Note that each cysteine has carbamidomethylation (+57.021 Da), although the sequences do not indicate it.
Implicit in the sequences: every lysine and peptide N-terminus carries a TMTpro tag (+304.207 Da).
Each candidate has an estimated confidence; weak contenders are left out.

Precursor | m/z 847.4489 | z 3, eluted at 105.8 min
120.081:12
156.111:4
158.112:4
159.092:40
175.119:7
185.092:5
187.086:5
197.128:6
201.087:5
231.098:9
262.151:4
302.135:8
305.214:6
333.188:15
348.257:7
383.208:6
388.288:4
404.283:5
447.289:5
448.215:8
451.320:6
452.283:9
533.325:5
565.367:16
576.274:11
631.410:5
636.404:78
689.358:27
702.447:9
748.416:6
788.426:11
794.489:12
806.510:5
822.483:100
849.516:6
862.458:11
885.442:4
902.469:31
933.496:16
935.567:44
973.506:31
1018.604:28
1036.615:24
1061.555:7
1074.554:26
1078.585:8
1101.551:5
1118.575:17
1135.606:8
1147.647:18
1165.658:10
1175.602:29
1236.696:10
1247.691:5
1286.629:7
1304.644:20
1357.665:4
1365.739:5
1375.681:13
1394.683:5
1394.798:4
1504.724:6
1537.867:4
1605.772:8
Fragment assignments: 175.119 y1 +R; 262.151 y2 +S; 333.188 y3 +A; 448.215 y4 +D; 576.274 y5 +Q; 689.358 y6 +L; 788.426 y7 +V; 902.469 y8 +N; 973.506 y9 +A; 1074.554 y10 +T; 1175.602 y11 +T; 1304.644 y12 +E; 1375.681 y13 +A; 1504.724 y14 +E; 1605.772 y15 +T; 452.283 b1 +F; 565.367 b2 +L; 636.404 b3 +A; 822.483 b4 +W; 935.567 b5 +I; 1036.615 b6 +T; 1165.658 b7 +E; 1236.696 b8 +A; 1365.739 b9 +E; 885.442 y8-NH3; 1286.629 y12-H2O; 1357.665 y13-H2O; 1018.604 b6-H2O; 1147.647 b7-H2O; 794.489 a4; 201.087 internal EA; 231.098 internal TE; 302.135 internal TEA; 120.081 imm. F; 159.092 imm. W; 305.214 cleaved tag
Best hit: FLAWITEAETTANVLQDASR
Assignment confidence: 0.99
Lower-ranked matches: none
Modifications: only the fixed ones
Formula: C107[13C]7H179N27[15N]2O36
Error: +0.2 ppm
Bond coverage: 19 of 19
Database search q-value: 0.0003
Protein: Dystrophin (Dmd, P11530)
Protein's organism: Rattus norvegicus
Precursor neutral mass: 2539.325 Da

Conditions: The sample derives from Rattus norvegicus. Proteins were digested with trypsin. These spectra were measured on Q Exactive HF.